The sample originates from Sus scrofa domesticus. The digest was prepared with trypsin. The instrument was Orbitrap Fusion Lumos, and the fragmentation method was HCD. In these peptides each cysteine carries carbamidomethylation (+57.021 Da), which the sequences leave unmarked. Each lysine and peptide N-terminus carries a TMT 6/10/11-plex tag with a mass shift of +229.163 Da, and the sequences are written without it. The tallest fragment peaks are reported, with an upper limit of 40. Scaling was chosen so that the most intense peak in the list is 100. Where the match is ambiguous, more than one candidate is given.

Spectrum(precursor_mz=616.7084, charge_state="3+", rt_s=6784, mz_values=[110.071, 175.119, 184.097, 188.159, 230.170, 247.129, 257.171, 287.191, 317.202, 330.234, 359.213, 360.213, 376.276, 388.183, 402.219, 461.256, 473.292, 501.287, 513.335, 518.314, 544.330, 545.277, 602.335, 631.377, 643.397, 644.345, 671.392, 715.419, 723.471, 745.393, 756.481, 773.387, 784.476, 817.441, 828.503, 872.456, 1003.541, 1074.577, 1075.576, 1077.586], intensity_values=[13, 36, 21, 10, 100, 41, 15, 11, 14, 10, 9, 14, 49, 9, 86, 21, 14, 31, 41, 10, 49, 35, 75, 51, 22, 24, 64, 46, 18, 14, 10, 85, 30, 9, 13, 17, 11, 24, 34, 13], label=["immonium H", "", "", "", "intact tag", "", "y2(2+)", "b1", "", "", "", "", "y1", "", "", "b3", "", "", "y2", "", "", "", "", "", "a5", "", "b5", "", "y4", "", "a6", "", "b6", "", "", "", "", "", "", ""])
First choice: GSSPLILNNPLHK
Match confidence: 0.99
Modified residues: only the fixed ones | Elemental formula: C78[13C]8H144N20[15N]2O22 | Calculated mass: 1847.1035 Da | Precursor error: -0.0 ppm | Cleavages seen: 7 of 12 | Stretches of unproven order: P4-L5, L7-N9, P10-L11
Another precursor seems to contribute: SVADLITER, charge 2, m/z 616.86; its peaks: y1 (175.12), b4 (602.34), y5 (631.38), b5 (715.42), y7 (817.44), b6 (828.50)